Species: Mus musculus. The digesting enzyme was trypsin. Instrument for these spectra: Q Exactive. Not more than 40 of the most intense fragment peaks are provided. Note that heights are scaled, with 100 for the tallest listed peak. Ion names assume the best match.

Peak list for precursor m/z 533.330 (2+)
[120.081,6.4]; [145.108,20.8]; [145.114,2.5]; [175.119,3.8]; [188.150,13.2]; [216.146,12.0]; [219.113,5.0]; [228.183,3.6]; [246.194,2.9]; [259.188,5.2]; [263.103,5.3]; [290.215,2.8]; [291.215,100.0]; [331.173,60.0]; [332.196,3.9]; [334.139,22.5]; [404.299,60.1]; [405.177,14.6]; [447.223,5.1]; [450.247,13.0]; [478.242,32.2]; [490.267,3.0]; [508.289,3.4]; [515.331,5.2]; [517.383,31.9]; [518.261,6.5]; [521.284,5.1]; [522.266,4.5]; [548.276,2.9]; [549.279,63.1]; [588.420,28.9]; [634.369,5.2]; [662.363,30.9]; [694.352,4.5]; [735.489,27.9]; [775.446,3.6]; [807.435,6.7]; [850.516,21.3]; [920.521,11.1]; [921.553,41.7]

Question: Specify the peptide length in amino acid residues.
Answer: Its length is 7 residues.

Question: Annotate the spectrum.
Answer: 291.215 (y1), 549.279 (b4), 404.299 (y2), 331.173 (b2), 478.242 (b3), 517.383 (y3), 662.363 (b5), 588.420 (y4), 735.489 (y5), 334.139 (int. DFA), 850.516 (y6), 145.108 (intact tag), 188.150 (a1), 450.247 (a3), 216.146 (b1), 120.081 (immonium F), 263.103 (int. DF), 634.369 (a5), 447.223 (int. DFAL), 521.284 (a4), 219.113 (int. FA), 332.196 (int. FAL), 775.446 (b6)

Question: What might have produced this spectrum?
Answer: (+144.10)-ADFALIK(+144.10)
Certainty: confident